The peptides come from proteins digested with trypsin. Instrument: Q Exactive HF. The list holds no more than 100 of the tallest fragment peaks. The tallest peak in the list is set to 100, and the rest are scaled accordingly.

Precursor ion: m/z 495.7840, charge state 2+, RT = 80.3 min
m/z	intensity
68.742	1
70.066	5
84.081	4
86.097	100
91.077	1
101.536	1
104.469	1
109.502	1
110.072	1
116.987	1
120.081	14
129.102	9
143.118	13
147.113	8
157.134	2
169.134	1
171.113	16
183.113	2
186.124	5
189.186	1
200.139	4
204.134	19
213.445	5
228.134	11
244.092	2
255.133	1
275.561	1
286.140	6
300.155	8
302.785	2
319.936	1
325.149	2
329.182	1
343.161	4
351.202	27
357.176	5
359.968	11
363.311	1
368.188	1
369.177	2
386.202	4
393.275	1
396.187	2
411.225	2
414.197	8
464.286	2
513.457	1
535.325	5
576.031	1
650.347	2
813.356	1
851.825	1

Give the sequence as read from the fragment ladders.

The 2+ precursor ion, m/z 495.7840, has neutral mass 989.553 Da.

y series from the C-terminal end, starting value H2O + H+ (19.018):
y1 147.113: +128.095 = K
y2 204.134: +57.021 = G
y3 351.202: +147.068 = F
y4 464.286: +113.084 = L/I
y5 535.325: +71.039 = A
y6 650.347: +115.022 = D
End of the y ladder to MH+: 340.21 = a gap of unknown composition

b series (read from the N-terminus; start 1.007, a proton):
b2 171.113: +170.106 = perhaps A + V, or G + L/I (order unknown)
b3 228.134: +57.021 = G

The complement of y 650.347 lies 113.09 from b 228.134: L/I

The steps fix [170.106]GLDALFGK, where a mass stands for residues that they leave open. Leu and Ile weigh the same, so both are written L.

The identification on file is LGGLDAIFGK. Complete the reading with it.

LG weighs 170.106, for the gap of 170.106.
Total: 989.555 Da calculated, 989.553 Da from the precursor.

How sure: 99%
Fragment annotation: [(84.081, "imm. K-NH3"), (86.097, "imm. L/I"), (120.081, "imm. F"), (129.102, "y1-H2O"), (143.118, "a2"), (147.113, "y1"), (171.113, "b2"), (186.124, "y2-H2O"), (200.139, "a3"), (204.134, "y2"), (228.134, "b3"), (286.140, "GLD internal"), (300.155, "LDA internal"), (343.161, "GGLD internal"), (351.202, "y3"), (357.176, "GLDA internal"), (464.286, "y4"), (535.325, "y5"), (650.347, "y6")]